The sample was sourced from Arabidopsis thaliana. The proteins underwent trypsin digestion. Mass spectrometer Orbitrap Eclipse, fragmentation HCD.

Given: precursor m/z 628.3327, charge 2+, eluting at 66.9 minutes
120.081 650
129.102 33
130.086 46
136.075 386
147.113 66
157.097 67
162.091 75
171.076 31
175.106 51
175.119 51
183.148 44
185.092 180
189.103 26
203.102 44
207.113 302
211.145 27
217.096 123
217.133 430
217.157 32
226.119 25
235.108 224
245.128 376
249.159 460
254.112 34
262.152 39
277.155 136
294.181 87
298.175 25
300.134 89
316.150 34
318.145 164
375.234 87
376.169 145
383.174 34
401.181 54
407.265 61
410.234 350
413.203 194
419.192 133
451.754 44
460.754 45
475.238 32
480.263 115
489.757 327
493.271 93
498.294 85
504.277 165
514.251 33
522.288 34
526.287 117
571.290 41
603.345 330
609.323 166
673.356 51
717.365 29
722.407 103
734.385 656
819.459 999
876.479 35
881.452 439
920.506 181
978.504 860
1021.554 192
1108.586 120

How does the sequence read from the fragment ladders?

Precursor m/z = 628.3327, charge = 2+, neutral mass = 1254.651 Da.

Here is the y series, read from the C-terminus and starting from water plus a proton (19.018):
y1 147.113: +128.095 = K
y2 294.181: +147.068 = F
y3 407.265: +113.084 = L/I
y4 522.288: +115.023 = D
y5 609.323: +87.035 = S
y6 722.407: +113.084 = L/I
y7 819.459: +97.052 = P
y8 920.506: +101.047 = T
y9 1021.554: +101.048 = T
y10 1108.586: +87.032 = S
Last y ion to MH+: 147.07 = F

Sequence matched: FSTTPLSDIFK (theoretical mass 1254.650 Da). The steps do not tell L from I, so the letters chosen there are not shown by the ladders.

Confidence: confident, 99%
Ions assigned:
- y7, 819.459
- imm F, 120.081
- y7 2+, 410.234
- a2, 207.113
- b2, 235.108
- int. PLSD, 413.203
- y9, 1021.554
- y8, 920.506
- int. TT-H2O, 185.092
- y5, 609.323
- y4-H2O, 504.277
- b3-H2O, 318.145
- y2-NH3, 277.155
- b4-H2O, 419.192
- b2-H2O, 217.096
- y10, 1108.586
- int. PLSDI, 526.287
- y6, 722.407
- y2, 294.181
- y1, 147.113
- y3, 407.265
- int. TT-CO, 175.106
- int. PLSDIF, 673.356
- y1-NH3, 130.086
- y8 2+, 460.754
- int. PL-CO, 183.148
- y8-H2O 2+, 451.754
- int. TT, 203.102
- y4, 522.288
- int. LSD, 316.150
- y1-H2O, 129.102
- int. PL, 211.145
- int. PLS, 298.175
Likely co-fragmented peptide: IYPFMVELSR (2+, m/z 627.83): y1 175.119, y2 262.152, y3 375.234, y5 603.345, y6 734.385, y7 881.452, y8 978.504